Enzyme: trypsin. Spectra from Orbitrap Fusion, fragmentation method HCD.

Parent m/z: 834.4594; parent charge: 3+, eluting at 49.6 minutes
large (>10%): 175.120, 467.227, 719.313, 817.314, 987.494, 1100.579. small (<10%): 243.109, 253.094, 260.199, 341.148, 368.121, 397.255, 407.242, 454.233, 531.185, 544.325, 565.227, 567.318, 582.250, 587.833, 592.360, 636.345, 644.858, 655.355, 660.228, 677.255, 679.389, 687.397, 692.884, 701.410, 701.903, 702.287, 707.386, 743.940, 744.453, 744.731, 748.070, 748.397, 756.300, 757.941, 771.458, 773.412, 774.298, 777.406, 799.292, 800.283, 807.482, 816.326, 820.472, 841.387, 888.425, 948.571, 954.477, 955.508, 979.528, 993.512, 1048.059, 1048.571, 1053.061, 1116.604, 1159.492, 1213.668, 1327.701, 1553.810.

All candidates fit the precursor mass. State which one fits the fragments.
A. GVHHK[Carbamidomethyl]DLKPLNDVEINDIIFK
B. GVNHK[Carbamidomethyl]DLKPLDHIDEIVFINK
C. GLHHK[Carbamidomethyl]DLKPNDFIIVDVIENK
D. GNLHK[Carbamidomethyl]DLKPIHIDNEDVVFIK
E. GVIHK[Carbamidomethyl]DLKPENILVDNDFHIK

Answer: E, GVIHK[Carbamidomethyl]DLKPENILVDNDFHIK.

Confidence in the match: fairly high, 85%
Marked peaks: 260.20 -> y2, 397.26 -> y3, 544.33 -> y4, 888.43 -> y7, 987.49 -> y8, 1100.58 -> y9, 1213.67 -> y10, 1327.70 -> y11, 1553.81 -> y13, 777.41 -> y13++, 955.51 -> y16++, 1048.06 -> y17++, 1116.60 -> y18++, 744.73 -> y18+++, 407.24 -> b4, 592.36 -> b5, 707.39 -> b6, 820.47 -> b7, 948.57 -> b8, 587.83 -> b10++, 644.86 -> b11++, 757.94 -> b13++, 807.48 -> b14++, 979.53 -> b17++, 1053.06 -> b18++, 655.36 -> y11-H2O++, 636.35 -> b11-NH3++, 692.88 -> b12-NH3++, 679.39 -> a6, 341.15 -> int. PEN, 454.23 -> int. PENI, 567.32 -> int. PENIL